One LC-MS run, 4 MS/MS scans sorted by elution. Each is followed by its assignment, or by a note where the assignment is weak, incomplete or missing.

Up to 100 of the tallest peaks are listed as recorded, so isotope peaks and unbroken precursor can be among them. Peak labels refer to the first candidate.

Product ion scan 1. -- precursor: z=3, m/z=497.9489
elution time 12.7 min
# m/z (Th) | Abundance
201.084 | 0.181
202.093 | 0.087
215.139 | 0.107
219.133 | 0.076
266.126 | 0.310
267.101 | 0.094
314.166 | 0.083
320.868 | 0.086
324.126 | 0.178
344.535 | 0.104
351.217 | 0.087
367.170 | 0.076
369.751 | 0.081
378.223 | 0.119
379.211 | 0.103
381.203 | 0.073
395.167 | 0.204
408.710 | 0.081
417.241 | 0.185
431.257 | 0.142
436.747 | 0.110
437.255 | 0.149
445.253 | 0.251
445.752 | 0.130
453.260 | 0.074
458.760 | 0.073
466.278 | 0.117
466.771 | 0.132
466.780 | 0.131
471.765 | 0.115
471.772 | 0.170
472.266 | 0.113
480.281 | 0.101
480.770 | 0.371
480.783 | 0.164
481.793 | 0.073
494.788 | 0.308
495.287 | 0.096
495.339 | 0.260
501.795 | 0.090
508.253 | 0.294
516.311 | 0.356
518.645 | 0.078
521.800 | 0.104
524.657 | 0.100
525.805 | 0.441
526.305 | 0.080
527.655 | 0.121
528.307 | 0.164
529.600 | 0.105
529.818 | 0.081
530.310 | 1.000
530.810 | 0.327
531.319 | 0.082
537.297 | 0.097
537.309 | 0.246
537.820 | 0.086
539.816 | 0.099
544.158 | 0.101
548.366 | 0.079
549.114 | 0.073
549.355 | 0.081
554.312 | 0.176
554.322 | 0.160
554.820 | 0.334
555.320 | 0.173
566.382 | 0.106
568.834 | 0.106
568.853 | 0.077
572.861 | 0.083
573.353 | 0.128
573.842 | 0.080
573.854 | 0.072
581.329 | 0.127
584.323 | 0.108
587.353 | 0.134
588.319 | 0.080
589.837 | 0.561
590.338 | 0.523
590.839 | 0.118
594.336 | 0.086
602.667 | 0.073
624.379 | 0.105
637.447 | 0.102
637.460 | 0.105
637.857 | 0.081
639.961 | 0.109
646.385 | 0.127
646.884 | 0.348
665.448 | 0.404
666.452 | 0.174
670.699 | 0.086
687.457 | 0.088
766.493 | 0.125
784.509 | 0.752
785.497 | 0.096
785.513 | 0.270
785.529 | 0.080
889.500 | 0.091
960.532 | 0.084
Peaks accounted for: {"219.133": "y2 +VT", "687.457": "y6", "784.509": "y7 +P", "525.805": "y9^2 +HE", "554.322": "y10^2 +G", "589.837": "y11^2 +A", "646.385": "y12^2 +I", "431.257": "y12^3", "201.084": "b2 +AE", "314.166": "b3 +I", "766.493": "y7-H2O", "581.329": "y11-NH3^2", "637.857": "y12-NH3^2", "526.305": "y9^2 M+1", "590.338": "y11^2 M+1", "590.839": "y11^2 M+2", "785.513": "y7 M+1"}
Candidate peptides:
#1 AEIAGHEPRIKAVT | 95%
Theoretical neutral mass: 1490.8205 Da | Precursor mass error: +2.9 ppm | Protein: Spectrin alpha chain, non-erythrocytic 1 (Sptan1, P16546)

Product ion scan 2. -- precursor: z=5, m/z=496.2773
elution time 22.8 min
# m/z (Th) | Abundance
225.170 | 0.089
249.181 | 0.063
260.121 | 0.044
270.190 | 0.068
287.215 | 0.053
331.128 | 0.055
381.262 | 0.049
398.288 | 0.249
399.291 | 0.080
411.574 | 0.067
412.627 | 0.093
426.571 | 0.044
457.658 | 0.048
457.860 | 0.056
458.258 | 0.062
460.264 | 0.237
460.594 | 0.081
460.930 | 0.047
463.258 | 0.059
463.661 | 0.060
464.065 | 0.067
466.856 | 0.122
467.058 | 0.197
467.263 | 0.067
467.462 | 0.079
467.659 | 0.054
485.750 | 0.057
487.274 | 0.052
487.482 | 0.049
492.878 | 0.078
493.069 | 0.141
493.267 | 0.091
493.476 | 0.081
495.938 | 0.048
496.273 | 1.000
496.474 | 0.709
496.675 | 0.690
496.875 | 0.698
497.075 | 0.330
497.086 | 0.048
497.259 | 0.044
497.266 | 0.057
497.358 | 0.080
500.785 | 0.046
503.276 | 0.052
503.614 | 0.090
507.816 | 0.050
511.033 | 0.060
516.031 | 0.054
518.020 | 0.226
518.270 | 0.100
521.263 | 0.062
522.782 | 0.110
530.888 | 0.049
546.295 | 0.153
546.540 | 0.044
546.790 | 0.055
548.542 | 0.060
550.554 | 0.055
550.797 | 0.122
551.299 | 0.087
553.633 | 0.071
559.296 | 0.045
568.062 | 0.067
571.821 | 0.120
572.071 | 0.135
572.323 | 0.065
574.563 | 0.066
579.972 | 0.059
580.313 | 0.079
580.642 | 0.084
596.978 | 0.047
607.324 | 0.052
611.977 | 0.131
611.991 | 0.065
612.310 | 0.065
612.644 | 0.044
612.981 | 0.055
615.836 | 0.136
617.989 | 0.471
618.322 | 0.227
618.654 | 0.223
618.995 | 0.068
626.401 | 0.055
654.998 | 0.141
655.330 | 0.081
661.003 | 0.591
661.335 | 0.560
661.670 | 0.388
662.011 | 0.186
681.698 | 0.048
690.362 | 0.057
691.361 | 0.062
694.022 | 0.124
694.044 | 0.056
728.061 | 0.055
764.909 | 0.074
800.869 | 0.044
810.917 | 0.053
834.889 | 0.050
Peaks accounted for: {"460.264": "y10^3", "503.276": "y11^3 +E", "546.295": "y12^3 +E", "579.972": "y13^3 +T", "617.989": "y14^3 +N", "661.003": "y15^3 +E", "694.022": "y16^3 +V", "270.190": "b2 +RI", "398.288": "b3 +K", "249.181": "b4^2 +V", "626.401": "b5 +E", "607.324": "b10^2", "381.262": "b3-NH3", "492.878": "precursor-NH3^5", "496.273": "precursor^5", "399.291": "b3 M+1", "460.594": "y10^3 M+1", "460.930": "y10^3 M+2", "496.474": "precursor^5 M+1", "496.675": "precursor^5 M+2", "496.875": "precursor^5 M+3", "503.614": "y11^3 M+1", "618.322": "y14^3 M+1", "618.654": "y14^3 M+2", "661.335": "y15^3 M+1", "661.670": "y15^3 M+2"}
Candidate peptides:
#1 RIKVENTEENRRQFRELLF | 85%
#2 something else | 15%
Theoretical neutral mass: 2476.3299 Da | Precursor mass error: +8.2 ppm | Protein: Fructose-bisphosphate aldolase B (Aldob, Q91Y97)

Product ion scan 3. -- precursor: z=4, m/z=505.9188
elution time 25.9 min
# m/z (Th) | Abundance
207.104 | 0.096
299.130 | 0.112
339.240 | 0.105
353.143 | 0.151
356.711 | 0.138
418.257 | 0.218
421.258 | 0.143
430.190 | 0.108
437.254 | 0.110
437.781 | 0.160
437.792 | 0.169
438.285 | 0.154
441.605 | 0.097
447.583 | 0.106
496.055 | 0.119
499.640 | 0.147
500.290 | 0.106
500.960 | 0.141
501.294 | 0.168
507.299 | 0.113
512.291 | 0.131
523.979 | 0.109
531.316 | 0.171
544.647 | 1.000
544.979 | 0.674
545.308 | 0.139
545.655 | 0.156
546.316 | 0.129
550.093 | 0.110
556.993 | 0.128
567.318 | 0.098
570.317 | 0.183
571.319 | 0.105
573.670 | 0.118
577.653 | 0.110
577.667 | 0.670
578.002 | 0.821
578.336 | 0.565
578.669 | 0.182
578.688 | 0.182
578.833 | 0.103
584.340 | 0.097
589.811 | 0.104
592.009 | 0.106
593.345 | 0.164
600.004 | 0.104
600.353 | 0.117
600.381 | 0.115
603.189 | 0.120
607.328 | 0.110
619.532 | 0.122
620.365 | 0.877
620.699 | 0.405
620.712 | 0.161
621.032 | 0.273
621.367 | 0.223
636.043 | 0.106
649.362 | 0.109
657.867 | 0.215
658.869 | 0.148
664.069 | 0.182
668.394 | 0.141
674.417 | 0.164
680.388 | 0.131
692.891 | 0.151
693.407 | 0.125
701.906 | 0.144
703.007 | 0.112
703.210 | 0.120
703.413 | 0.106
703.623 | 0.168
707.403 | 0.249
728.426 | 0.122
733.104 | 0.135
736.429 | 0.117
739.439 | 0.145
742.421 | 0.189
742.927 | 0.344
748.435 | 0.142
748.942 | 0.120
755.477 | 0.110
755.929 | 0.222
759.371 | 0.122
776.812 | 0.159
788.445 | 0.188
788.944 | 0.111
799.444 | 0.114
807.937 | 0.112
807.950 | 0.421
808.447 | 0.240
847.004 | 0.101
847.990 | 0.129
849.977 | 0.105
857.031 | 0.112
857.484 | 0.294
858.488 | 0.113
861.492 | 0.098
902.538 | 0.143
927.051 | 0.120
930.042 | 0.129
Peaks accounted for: -
Candidate peptides: no confident match

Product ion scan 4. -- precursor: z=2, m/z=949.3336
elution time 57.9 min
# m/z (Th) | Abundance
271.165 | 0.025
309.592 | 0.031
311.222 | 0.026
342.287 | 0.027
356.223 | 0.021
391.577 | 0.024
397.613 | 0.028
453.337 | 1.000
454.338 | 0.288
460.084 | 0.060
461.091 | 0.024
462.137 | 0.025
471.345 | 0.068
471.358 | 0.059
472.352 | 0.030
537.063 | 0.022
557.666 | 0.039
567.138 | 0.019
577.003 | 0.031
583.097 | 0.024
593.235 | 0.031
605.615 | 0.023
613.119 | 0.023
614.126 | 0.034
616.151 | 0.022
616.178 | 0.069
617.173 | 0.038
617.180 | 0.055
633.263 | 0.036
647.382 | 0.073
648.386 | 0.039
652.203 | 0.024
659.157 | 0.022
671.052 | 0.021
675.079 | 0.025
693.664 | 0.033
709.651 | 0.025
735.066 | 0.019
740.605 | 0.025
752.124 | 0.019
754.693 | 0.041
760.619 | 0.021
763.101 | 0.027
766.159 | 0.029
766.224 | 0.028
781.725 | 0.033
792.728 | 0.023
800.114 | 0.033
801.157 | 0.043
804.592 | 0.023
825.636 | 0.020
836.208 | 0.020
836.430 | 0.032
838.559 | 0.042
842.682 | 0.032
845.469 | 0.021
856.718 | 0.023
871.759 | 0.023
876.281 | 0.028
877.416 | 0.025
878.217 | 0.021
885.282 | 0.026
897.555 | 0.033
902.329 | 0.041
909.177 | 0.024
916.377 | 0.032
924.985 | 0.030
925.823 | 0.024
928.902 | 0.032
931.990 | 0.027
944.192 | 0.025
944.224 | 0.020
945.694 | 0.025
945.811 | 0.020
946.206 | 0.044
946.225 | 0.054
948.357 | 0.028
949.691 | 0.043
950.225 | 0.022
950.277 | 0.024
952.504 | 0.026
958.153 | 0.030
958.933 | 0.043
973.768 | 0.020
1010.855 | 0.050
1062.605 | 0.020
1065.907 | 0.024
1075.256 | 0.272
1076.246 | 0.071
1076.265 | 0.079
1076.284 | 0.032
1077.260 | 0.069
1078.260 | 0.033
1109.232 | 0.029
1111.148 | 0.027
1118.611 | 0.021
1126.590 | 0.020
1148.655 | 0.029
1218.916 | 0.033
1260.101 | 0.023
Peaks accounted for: -
Candidate peptides: no peptide assigned

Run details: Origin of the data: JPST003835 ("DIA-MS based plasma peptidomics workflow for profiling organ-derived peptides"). The sample comes from Mus musculus. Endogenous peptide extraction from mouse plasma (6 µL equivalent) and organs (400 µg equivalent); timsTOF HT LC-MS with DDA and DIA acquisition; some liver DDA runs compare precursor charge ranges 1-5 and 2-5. The workflow contained no protease digestion step. Note that the instrument was timsTOF HT.